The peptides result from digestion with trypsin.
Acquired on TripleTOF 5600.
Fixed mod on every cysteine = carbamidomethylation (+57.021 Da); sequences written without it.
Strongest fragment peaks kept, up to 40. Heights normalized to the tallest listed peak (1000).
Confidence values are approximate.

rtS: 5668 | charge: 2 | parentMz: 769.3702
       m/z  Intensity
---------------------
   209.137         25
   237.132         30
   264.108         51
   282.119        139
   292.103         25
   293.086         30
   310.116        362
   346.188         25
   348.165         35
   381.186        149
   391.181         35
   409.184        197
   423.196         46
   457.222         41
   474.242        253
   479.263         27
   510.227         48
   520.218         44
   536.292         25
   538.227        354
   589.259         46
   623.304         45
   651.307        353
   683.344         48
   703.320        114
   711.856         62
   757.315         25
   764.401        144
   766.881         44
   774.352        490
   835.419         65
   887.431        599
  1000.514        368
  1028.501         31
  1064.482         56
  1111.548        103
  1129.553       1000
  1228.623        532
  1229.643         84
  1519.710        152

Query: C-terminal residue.
It is arginine (R).

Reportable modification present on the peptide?
Yes. Reportable: phosphorylation on Y9.

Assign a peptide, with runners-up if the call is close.
DGHVEILKY(ph)DLR, 0.90

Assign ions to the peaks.
209.137 is int HV-CO, 237.132 is int HV, 282.119 is a3, 292.103 is b3-H2O, 310.116 is b3, 381.186 is a4, 409.184 is b4, 423.196 is int GHVE, 510.227 is a5, 520.218 is b5-H2O, 538.227 is b5, 651.307 is b6, 683.344 is y10 2+, 711.856 is y11 2+, 757.315 is y5-NH3, 764.401 is b7, 774.352 is y5, 887.431 is y6, 1000.514 is y7, 1111.548 is y8-H2O, 1129.553 is y8, 1228.623 is y9

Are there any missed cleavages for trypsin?
1: after K8.

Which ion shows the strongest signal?
The ion y8 accounts for m/z 1129.553: the last 8 residues (EILKYDLR), charge 1+.